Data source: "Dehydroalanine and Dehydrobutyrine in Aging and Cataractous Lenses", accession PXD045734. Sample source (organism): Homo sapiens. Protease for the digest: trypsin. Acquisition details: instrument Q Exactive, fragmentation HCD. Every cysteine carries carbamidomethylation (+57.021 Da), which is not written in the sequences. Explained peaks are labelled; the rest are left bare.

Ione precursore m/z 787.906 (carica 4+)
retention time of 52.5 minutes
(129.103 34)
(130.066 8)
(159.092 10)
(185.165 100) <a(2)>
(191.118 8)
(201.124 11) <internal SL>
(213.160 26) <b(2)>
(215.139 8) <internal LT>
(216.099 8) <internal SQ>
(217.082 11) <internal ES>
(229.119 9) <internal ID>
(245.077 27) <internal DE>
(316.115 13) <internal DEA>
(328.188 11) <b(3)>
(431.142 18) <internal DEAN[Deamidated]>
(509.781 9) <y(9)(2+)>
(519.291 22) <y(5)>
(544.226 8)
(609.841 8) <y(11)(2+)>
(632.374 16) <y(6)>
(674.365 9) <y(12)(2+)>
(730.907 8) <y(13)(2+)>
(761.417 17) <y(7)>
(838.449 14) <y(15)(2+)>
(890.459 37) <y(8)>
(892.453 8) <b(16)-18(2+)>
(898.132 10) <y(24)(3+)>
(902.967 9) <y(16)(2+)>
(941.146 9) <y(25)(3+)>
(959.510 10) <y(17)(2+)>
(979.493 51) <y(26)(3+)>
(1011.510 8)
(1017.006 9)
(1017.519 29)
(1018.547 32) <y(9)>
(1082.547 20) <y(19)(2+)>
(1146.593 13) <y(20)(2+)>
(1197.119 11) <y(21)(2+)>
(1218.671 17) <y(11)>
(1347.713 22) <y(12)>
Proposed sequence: VIDEAN[Deamidated]LTKMDLESQIESLKEELGSLSR (likely, 65%) or VIDEANLTKMDLESQIESLKEELGSLSR picked at isotope +1 (unlikely, 30%)
A deamidated peptide is hard to tell from a heavier isotope of the unmodified one.
Protein: Phakinin (BFSP2, Q13515) | Protein positions: 212-239 | Protein's organism: Homo sapiens | Measured neutral mass: 3147.595 Da